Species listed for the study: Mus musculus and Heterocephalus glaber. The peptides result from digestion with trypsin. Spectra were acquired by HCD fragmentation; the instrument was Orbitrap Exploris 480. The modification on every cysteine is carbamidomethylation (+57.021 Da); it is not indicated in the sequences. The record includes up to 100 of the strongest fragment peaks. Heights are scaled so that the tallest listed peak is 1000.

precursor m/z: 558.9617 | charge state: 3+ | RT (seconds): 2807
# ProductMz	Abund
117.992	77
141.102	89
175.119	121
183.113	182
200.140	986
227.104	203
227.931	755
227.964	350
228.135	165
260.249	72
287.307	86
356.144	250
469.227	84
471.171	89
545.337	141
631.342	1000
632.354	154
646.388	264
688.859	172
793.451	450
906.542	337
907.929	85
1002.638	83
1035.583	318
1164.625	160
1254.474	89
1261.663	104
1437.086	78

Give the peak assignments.
y1 +R = 175.119, y4 +KLE = 545.337, y5 +T = 646.388, y6 +F = 793.451, y7 +L = 906.542, y8 +E = 1035.583, y9 +E = 1164.625, y10 +P = 1261.663, y10++ = 631.342, y11++ +D = 688.859, b2 +NI = 228.135, a2 = 200.140, internal-PE = 227.104, internal-PEE = 356.144, internal-PEEL = 469.227, internal-DPEE = 471.171

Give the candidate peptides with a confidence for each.
NIADPEELFTKLER 99%